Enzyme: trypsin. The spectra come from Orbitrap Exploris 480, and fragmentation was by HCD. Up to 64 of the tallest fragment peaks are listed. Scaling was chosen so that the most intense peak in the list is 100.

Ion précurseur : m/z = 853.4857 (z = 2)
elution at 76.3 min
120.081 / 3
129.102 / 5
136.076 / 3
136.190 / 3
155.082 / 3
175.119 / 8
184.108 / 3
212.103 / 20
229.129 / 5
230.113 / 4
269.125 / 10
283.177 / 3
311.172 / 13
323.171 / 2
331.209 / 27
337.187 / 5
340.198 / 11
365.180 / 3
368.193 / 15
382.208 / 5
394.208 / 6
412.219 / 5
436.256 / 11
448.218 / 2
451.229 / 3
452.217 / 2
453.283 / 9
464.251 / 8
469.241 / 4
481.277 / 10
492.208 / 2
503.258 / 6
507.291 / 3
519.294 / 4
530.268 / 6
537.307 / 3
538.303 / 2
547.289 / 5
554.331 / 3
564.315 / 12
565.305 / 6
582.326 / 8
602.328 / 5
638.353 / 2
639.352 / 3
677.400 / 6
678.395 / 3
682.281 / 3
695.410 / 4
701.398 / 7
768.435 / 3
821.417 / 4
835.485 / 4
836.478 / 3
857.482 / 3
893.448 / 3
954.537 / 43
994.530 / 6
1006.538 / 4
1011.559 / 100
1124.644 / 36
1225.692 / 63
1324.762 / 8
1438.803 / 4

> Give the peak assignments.
y1 175.119, y3 331.209, y5 503.258, y6 602.328, y7 701.398, y9 857.482, y10 954.537, y11 1011.559, y12 1124.644, y13 1225.692, y14 1324.762, y15 1438.803, y16++ 768.435, b4 382.208, b5 481.277, b6 582.326, b7 695.410, y11-NH3 994.530, b4-NH3 365.180, b5-NH3 464.251, b6-H2O 564.315, b7-H2O 677.400, a5 453.283, a6 554.331, internal GP 155.082, internal PN-CO 184.108, internal PN 212.103, internal GPN 269.125, internal PNV 311.172, internal GPNV 368.193, internal PNVT 412.219

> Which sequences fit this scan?
IGPNVTIGPGVVVGDGVR, probability 99%

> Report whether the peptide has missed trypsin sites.
Missed sites: 0.

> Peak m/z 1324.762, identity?
That peak, m/z 1324.762, is y14: the last 14 residues (VTIGPGVVVGDGVR), charge 1+.